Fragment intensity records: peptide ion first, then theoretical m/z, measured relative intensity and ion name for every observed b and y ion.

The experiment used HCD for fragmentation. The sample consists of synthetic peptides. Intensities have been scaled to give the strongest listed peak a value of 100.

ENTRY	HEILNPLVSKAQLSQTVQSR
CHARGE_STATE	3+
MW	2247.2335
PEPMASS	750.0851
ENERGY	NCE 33
           m/z intensidad (%)     asignación
============================================
       175.119             33            y1+
       262.151              7            y2+
       267.109             81            b2+
       304.164              6           b5++
       352.690             29           b6++
       380.193             36            b3+
       390.210             20            y3+
       409.232              6           b7++
       489.278              8            y4+
       493.277             22            b4+
       590.326             22            y5+
       607.320            100            b5+
       623.349              8          y11++
       666.865             24          y12++
       718.384             31            y6+
       805.416             75            y7+
       817.457             33            b7+
       821.468             39          y15++
       878.489             24          y16++
       916.525             27            b8+
       918.500             63            y8+
       935.031              8          y17++
      1046.559             57            y9+
      1056.095              9          y19++
      1117.596             73           y10+
      1332.723             44           y12+
      1431.791              9           y13+

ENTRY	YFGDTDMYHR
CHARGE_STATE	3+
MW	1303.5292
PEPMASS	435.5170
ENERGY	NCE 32
           m/z intensidad (%)     asignación
============================================
       156.593              3           y2++
       175.119             72            y1+
       238.124             10           y3++
       303.644             14           y4++
       311.139              8            b2+
       312.178             68            y2+
       361.158             11           y5++
       368.160              1            b3+
       411.682             28           y6++
       469.195             11           y7++
       475.241            100            y3+
       483.187              2            b4+
       497.706             17           y8++
       571.240              4           y9++
       606.282            100            y4+
       699.262              1            b6+
       721.309             72            y5+
       822.356             40            y6+
       937.383             15            y7+
       994.405             32            y8+

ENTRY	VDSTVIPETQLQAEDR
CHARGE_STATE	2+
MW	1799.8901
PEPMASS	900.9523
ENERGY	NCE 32
           m/z intensidad (%)     asignación
============================================
       175.119              7            y1+
       215.103              4            b2+
       290.146              3            y2+
       302.135              3            b3+
       403.182             15            b4+
       490.226              2            y4+
       502.251              7            b5+
       593.789              5          y10++
       615.335              1            b6+
       618.284              2            y5+
       650.331              1          y11++
       731.368              4            y6+
       859.427              2            y7+
       960.474              6            y8+
      1089.517              2            y9+
      1186.570            100           y10+
      1299.654             18           y11+
      1398.722              3           y12+

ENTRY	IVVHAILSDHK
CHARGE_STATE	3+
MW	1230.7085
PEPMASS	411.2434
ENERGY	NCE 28
           m/z intensidad (%)     asignación
============================================
       147.113             32            y1+
       213.160             23            b2+
       284.172             32            y2+
       399.199             12            y3+
       460.751            100           y8++
       486.231             27            y4+
       510.285             95           y9++
       520.324             21            b5+
       559.819             94          y10++
       599.315             25            y5+
       633.408             14            b6+
       712.399             20            y6+
       783.436             49            y7+
       920.495              8            y8+

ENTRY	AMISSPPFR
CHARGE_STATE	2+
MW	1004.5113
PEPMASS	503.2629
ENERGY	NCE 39
           m/z intensidad (%)     asignación
============================================
       175.119             16            y1+
       203.085             39            b2+
       258.650              6           y4++
       316.169              2            b3+
       322.187              2            y2+
       419.240             13            y3+
       516.293             42            y4+
       603.325             29            y5+
       690.357            100            y6+
       803.441             50            y7+

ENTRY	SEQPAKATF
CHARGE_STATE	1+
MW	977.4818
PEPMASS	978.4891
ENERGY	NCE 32
           m/z intensidad (%)     asignación
============================================
       217.082             26            b2+
       267.134              8            y2+
       345.140             54            b3+
       442.193             19            b4+
       466.266             53            y4+
       513.230             19            b5+
       537.303              5            y5+
       634.356            100            y6+
       641.325              8            b6+
       712.362             76            b7+
       762.414              4            y7+
       813.410             25            b8+